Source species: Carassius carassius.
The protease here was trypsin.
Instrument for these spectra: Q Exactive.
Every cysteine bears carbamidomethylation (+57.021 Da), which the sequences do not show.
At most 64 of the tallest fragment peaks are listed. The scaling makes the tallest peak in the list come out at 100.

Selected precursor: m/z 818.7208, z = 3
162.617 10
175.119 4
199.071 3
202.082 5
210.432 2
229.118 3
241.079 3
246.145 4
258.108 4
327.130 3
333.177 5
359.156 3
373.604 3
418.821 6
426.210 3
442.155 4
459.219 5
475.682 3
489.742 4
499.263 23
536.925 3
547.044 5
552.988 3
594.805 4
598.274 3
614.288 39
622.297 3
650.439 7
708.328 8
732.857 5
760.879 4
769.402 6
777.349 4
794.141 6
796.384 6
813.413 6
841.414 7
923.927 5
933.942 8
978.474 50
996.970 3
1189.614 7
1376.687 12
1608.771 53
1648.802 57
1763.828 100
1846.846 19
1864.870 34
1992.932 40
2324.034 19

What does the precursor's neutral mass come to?
It comes to 2453.141 Da, via (m/z − 1.00728) × 3.

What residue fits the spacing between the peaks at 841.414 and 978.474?
For a gap of 137.060, the match is histidine (H), with residue mass 137.059.

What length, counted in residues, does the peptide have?
Number of residues: 23.

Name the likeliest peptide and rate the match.
1. RLNDN[Deamidated]GGLHPITSSGQDTQESNL, probability 0.99

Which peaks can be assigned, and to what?
1763.83 (b17), 1648.80 (b16), 978.47 (b9), 1992.93 (b19), 614.29 (b5), 1864.87 (b18), 499.26 (b4), 1376.69 (b13), 841.41 (b8), 333.18 (y3), 202.08 (SN internal), 760.88 (b15^2+), 258.11 (QE internal), 489.74 (b9^2+), 594.81 (b11^2+), 246.15 (y2), 359.16 (TQE internal), 229.12 (y2-NH3), 996.97 (b19^2+)

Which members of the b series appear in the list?
b4, b5, b8, b9, b11, b13, b15, b16, b17, b18 and b19.